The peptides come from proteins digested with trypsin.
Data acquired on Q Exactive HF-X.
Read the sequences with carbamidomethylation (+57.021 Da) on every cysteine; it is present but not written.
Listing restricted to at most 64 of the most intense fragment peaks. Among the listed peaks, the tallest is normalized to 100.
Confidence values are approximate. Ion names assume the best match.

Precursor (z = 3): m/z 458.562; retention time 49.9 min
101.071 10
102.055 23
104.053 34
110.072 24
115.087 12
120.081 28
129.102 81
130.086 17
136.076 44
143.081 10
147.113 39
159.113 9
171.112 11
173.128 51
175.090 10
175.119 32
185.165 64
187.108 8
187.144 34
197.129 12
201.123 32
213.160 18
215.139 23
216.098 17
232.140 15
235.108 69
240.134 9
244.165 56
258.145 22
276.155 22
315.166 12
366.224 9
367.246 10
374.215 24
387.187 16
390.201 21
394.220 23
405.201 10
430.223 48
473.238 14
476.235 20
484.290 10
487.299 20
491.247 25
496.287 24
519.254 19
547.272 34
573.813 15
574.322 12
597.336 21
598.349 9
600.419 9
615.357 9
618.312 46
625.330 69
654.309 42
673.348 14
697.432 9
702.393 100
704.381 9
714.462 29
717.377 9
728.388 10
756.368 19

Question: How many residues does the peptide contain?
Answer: 12 residues long.

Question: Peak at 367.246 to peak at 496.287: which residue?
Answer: The difference is 129.041, which corresponds to glutamate (E), residue mass 129.043.

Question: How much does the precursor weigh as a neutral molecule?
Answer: M = (m/z − 1.00728) × 3 = 1372.664 Da.

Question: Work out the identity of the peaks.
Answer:
129.102  y1-H2O
625.330  b5
618.312  y6
147.113  y1
547.272  y5
104.053  imm(M)
175.119  b3-H2O^2
496.287  b4
102.055  imm(E)
276.155  y2
258.145  y2-H2O
597.336  a5
476.235  y4
756.368  b6
130.086  y1-NH3
387.187  y3-H2O
367.246  b3
405.201  y3
240.134  b4-NH3^2

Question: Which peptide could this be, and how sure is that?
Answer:
1. RPLEEMAAAEEK: almost certain

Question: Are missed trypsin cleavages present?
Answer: None present.

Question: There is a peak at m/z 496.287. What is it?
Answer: That's b4 at m/z 496.287, in other words the first 4 residues (RPLE), charge 1+.

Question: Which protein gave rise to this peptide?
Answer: COPA/B TPR domain-containing protein (DPMN_190699, A0A9D3Y0G6, Dreissena polymorpha), residues 254 to 265.

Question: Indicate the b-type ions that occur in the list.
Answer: b3, b4, b5 and b6.